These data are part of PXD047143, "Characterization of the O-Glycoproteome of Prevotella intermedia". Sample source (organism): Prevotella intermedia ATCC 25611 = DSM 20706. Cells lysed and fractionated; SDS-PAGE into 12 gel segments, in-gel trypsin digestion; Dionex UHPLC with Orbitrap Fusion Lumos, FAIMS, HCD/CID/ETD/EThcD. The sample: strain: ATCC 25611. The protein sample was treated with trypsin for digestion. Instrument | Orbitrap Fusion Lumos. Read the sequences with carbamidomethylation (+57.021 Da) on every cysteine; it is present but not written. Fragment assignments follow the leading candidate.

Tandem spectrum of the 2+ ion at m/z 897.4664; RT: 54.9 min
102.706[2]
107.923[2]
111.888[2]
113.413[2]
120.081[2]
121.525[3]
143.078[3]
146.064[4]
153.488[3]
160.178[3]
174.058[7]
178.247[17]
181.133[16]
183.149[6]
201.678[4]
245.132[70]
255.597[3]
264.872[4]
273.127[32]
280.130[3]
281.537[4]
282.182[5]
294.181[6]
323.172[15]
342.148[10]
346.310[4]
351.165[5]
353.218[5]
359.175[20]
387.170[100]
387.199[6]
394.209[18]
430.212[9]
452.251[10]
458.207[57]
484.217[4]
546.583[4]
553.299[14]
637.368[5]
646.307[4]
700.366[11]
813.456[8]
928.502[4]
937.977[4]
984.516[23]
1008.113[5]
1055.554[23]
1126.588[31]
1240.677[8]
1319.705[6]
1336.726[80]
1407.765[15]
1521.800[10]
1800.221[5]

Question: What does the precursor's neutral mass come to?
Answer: 1792.918 Da, where the mass equals 2 times (m/z − 1.00728).

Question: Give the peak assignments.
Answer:
294.181,y2
452.251,y4
553.299,y5
700.366,y6
813.456,y7
984.516,y9
1055.554,y10
1126.588,y11
1336.726,y13
1407.765,y14
1521.800,y15
174.058,b1
273.127,b2
387.170,b3
458.207,b4
1319.705,y13-NH3
323.172,b3-CH4SO
394.209,b4-CH4SO
146.064,a1
245.132,a2
359.175,a3
430.212,a4
282.182,int(API)
353.218,int(APIA)
120.081,imm. F

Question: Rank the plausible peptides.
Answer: (+26.02)-M(+15.99)VNAPIAAGNLFTGTFK
Match confidence: very likely, 90%

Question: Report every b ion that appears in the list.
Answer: b1, b2, b3 and b4.